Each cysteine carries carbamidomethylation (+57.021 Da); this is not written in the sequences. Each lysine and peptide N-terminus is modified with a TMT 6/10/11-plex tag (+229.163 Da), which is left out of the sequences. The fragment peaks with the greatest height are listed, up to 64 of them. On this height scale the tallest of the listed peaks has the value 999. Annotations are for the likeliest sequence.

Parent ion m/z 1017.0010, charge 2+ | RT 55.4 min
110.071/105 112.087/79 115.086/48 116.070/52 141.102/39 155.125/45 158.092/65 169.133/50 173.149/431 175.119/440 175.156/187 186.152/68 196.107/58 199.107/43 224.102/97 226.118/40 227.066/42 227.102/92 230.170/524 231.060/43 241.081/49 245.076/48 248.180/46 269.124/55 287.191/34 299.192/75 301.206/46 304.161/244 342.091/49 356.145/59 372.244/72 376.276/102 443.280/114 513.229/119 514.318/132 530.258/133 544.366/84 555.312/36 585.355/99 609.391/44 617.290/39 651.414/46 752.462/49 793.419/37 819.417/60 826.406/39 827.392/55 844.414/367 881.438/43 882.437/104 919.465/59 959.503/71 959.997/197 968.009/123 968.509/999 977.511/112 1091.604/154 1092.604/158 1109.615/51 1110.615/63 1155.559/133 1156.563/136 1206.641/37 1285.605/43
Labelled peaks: whole tag (230.170), y1 (175.119), y7 (844.414), y2 (304.161), b8-H3PO4 isotope (1092.604), b8-H3PO4 (1091.604), y10 isotope (1156.563), y4 (530.258), y10 (1155.559), prec-H3PO4++ (968.009), y4-NH3 (513.229), imm R-NH3 (112.087), y1-NH3 (158.092), int PEE (356.145), y7-NH3 (827.392), b4-H3PO4 (651.414), b9-H2O (1285.605), y7-H2O (826.406), y5 (617.290)
Likeliest peptide: S[Phospho]PVREPVDNLSPEER - 99%
PTMs: phosphorylation on S1 | Molecular formula: C80[13C]4H139N23[15N]O32P | Explained intensity: 40% | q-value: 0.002 | Order not fixed by the main ion series: S1-E5, P6-D8, N9-L10, P12-E13

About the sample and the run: The biological source of the sample is Homo sapiens. Sample conditions: strain: HuCCT1; material: biliary tract cancer cells; extract: IMAC phosphopeptide enrichment. The digestion used trypsin. Spectra were acquired on Q Exactive.